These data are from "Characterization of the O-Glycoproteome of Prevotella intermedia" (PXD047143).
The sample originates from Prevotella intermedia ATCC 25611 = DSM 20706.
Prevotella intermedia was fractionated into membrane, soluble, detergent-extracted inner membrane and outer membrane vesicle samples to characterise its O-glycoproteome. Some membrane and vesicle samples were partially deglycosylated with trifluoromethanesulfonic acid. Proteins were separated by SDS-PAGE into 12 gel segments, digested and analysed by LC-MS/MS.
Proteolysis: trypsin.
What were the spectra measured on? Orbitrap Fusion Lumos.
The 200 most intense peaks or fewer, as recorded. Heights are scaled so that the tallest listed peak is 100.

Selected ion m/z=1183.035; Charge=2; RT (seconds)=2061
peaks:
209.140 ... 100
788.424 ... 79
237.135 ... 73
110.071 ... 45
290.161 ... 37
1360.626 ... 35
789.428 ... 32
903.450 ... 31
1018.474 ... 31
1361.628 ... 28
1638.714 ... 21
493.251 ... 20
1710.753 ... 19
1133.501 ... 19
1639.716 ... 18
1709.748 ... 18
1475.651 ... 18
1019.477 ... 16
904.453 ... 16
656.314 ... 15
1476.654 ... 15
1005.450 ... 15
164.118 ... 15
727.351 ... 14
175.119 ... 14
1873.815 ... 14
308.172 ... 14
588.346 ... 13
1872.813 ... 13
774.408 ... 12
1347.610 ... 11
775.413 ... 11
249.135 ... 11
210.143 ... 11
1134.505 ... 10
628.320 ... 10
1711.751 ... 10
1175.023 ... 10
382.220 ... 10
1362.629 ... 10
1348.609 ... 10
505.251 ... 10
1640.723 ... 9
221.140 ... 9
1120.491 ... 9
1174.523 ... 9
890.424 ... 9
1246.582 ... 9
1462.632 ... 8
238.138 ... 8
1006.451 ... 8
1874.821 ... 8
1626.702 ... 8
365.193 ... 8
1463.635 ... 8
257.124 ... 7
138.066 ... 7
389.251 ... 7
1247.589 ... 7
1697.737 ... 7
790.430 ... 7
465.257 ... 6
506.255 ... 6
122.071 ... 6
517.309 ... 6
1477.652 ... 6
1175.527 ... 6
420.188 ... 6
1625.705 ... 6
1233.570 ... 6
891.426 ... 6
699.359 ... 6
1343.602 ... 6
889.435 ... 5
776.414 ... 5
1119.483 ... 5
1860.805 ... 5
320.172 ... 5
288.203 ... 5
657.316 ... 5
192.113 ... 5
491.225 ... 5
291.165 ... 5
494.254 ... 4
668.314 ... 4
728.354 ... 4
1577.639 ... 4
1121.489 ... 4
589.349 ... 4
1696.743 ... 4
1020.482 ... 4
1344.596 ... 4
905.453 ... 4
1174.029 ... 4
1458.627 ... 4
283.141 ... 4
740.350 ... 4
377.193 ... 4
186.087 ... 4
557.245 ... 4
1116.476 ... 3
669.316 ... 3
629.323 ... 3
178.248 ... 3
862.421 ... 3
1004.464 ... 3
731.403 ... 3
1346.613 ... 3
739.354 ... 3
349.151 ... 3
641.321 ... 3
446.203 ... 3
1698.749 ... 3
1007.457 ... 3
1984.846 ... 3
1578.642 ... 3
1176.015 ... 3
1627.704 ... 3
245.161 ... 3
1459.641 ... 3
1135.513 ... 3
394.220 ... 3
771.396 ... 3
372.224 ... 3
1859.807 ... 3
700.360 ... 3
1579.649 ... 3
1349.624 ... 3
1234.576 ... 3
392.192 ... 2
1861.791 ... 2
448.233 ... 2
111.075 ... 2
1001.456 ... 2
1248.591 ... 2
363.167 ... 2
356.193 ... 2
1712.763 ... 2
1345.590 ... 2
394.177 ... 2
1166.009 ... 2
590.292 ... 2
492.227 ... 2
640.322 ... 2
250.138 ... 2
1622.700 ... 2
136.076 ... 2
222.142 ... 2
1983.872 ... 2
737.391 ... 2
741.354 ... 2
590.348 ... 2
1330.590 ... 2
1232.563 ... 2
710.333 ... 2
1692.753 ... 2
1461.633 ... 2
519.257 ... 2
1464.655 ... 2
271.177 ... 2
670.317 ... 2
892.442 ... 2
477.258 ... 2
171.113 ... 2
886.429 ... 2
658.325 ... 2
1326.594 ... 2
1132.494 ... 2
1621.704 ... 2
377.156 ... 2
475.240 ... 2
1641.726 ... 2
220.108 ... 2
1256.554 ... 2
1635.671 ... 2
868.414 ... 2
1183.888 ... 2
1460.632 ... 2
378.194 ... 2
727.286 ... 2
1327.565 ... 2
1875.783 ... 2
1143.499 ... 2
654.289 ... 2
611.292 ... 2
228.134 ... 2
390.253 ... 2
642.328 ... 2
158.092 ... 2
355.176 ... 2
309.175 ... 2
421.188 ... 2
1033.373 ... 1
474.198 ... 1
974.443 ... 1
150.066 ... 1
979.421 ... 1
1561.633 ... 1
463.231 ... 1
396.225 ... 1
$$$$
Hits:
1. HVAGQYAYDNLDDDGE[Methyl]AQTLR	90%
Mods: methylation on E16
Chemical formula: C100H149N29O38
Calculated monoisotopic mass: 2364.0618 Da
Cleavages seen: 19 of 20
Observed mass: 2364.055 Da
Matched peaks:
m/z 175.119: y1
m/z 288.203: y2
m/z 389.251: y3
m/z 517.309: y4
m/z 588.346: y5
m/z 731.403: y6
m/z 788.424: y7
m/z 903.450: y8
m/z 1018.474: y9
m/z 1133.501: y10
m/z 1246.582: y11
m/z 1360.626: y12
m/z 1475.651: y13
m/z 1638.714: y14
m/z 1709.748: y15
m/z 1872.813: y16
m/z 237.135: b2
m/z 308.172: b3
m/z 365.193: b4
m/z 493.251: b5
m/z 656.314: b6
m/z 727.351: b7
m/z 890.424: b8
m/z 1005.450: b9
m/z 1119.483: b10
m/z 1232.563: b11
m/z 1347.610: b12
m/z 1462.632: b13
m/z 1577.639: b14
m/z 158.092: y1-NH3
m/z 271.177: y2-NH3
m/z 372.224: y3-NH3
m/z 771.396: y7-NH3
m/z 886.429: y8-NH3
m/z 1001.456: y9-NH3
m/z 1116.476: y10-NH3
m/z 1343.602: y12-NH3
m/z 1458.627: y13-NH3
m/z 1621.704: y14-NH3
m/z 1692.753: y15-NH3
m/z 1983.872: y17-NH3
m/z 290.161: b3-H2O
m/z 475.240: b5-H2O
m/z 710.333: b7-NH3
m/z 209.140: a2
m/z 465.257: a5
m/z 628.320: a6
m/z 699.359: a7
m/z 862.421: a8
m/z 1174.029: precursor-H2O++
m/z 1174.523: precursor-NH3++
m/z 171.113: internal VA
m/z 186.087: internal GQ
m/z 228.134: internal NL
m/z 257.124: internal AGQ
m/z 349.151: internal GQY
m/z 356.193: internal VAGQ
m/z 363.167: internal QYA
m/z 420.188: internal AGQY
m/z 110.071: immonium H
m/z 136.076: immonium Y
m/z 111.075: immonium H isotope
m/z 210.143: a2 isotope
m/z 238.138: b2 isotope
m/z 291.165: b3-H2O isotope
m/z 309.175: b3 isotope
m/z 390.253: y3 isotope
m/z 421.188: internal AGQY isotope
m/z 494.254: b5 isotope
m/z 589.349: y5 isotope
m/z 590.348: y5 2nd isotope
m/z 629.323: a6 isotope
m/z 657.316: b6 isotope
m/z 658.325: b6 2nd isotope
m/z 700.360: a7 isotope
m/z 728.354: b7 isotope
m/z 789.428: y7 isotope
m/z 790.430: y7 2nd isotope
m/z 891.426: b8 isotope
m/z 904.453: y8 isotope
m/z 905.453: y8 2nd isotope
m/z 1006.451: b9 isotope
m/z 1007.457: b9 2nd isotope
m/z 1019.477: y9 isotope
m/z 1020.482: y9 2nd isotope
m/z 1134.505: y10 isotope
m/z 1135.513: y10 2nd isotope
m/z 1175.023: precursor-NH3++ isotope
m/z 1175.527: precursor-NH3++ 2nd isotope
m/z 1247.589: y11 isotope
m/z 1248.591: y11 2nd isotope
m/z 1344.596: y12-NH3 isotope
m/z 1345.590: y12-NH3 2nd isotope
m/z 1348.609: b12 isotope
m/z 1349.624: b12 2nd isotope
m/z 1361.628: y12 isotope
m/z 1362.629: y12 2nd isotope
m/z 1459.641: y13-NH3 isotope
m/z 1460.632: y13-NH3 2nd isotope
m/z 1461.633: y13-NH3 3rd isotope
m/z 1463.635: b13 isotope
m/z 1476.654: y13 isotope
m/z 1477.652: y13 2nd isotope
m/z 1578.642: b14 isotope
m/z 1579.649: b14 2nd isotope
m/z 1622.700: y14-NH3 isotope
m/z 1639.716: y14 isotope
m/z 1640.723: y14 2nd isotope
m/z 1641.726: y14 3rd isotope
m/z 1710.753: y15 isotope
m/z 1711.751: y15 2nd isotope
m/z 1712.763: y15 3rd isotope
m/z 1873.815: y16 isotope
m/z 1874.821: y16 2nd isotope